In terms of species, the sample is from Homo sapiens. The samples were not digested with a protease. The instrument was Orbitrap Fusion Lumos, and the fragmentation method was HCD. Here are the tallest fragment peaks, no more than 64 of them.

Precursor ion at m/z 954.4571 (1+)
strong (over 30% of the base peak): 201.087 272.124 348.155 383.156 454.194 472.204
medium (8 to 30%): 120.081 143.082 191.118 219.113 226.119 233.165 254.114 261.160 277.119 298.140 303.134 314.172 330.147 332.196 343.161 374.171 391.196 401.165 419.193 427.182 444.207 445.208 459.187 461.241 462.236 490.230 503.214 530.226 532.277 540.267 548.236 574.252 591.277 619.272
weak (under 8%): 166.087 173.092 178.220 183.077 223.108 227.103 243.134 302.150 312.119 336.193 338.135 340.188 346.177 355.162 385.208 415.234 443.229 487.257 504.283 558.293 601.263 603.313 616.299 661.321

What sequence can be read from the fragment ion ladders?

A neutral mass of 953.450 Da follows from the precursor at m/z 954.4571 with charge 1+.

In the y series, reading runs from the C-terminus and begins at water plus a proton (19.018):
y1 166.087: +147.069 = F
y2 223.108: +57.021 = G
y3 336.193: +113.085 = L/I
Spacing between the final y ion and MH+: 618.26 = an unresolved gap

b series, reading in from the N-terminus, initial value a proton (1.007):
b2 201.087: +200.080 = a gap (could be A + E, or C + P, in either order)
b3 272.124: +71.037 = A
b4 401.165: +129.041 = E
b5 472.204: +71.039 = A
b6 619.272: +147.068 = F
Delta mass, final b ion to full peptide (MH+ minus water): 317.17 = an unresolved gap

Together the steps give [200.080]AEAFLGF, with each open stretch written as its mass. L stands for leucine or isoleucine, which have the same mass.

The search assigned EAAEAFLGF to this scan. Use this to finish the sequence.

200.080: EA, 200.080 by calculation
The peptide's calculated mass is 953.449 Da.

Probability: 99%
Fragment matches: 272.124 is b3, 201.087 is b2, 348.155 is int EAF, 383.156 is b4-H2O, 472.204 is b5, 454.194 is b5-H2O, 343.161 is int AAEA, 419.193 is int AEAF, 401.165 is b4, 619.272 is b6, 120.081 is immonium F, 591.277 is a6, 330.147 is int EAF-H2O, 332.196 is int AFL, 444.207 is a5, 461.241 is int EAFL, 336.193 is y3, 601.263 is b6-H2O, 173.092 is a2, 223.108 is y2, 166.087 is y1